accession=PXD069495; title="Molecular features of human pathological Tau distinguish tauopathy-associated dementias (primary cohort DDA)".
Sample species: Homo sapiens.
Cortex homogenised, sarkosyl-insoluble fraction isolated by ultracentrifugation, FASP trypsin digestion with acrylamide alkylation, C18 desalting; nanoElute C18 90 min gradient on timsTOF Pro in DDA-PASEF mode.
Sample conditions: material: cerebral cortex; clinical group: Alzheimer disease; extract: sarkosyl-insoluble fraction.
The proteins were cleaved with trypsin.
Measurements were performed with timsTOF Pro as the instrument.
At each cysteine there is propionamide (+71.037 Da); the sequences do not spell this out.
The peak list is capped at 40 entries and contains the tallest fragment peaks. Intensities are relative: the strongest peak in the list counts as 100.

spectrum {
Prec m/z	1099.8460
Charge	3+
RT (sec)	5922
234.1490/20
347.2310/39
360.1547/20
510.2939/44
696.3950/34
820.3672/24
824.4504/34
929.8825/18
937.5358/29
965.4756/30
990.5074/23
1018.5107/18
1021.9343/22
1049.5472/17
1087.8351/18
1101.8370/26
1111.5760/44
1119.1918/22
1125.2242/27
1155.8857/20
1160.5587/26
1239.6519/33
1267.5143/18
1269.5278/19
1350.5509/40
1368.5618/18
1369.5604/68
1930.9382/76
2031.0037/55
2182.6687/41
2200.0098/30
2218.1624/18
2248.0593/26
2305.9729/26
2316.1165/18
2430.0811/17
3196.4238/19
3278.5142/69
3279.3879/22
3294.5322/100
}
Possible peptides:
1. AMFESQSEDELTPFDMSIQCIQSVYISK [90%]
Formula: C143H221N33O50S3 | Error: +7.1 ppm | Protein: X-ray repair cross-complementing protein 6 (XRCC6, P12956) | Location: 47-74 | Taxon: Homo sapiens | Stretches of unproven order: A1-L11, P13-I18, S23-V24, S27-K28
Annotated peaks: 234.1490 is y2; 347.2310 is y3; 360.1547 is int PFD; 510.2939 is y4; 696.3950 is y6; 824.4504 is y7; 937.5358 is y8; 965.4756 is y16^2; 1111.5760 is y9; 1239.6519 is y10; 1267.5143 is b11; 1350.5509 is b12-18; 1368.5618 is b12; 2031.0037 is y17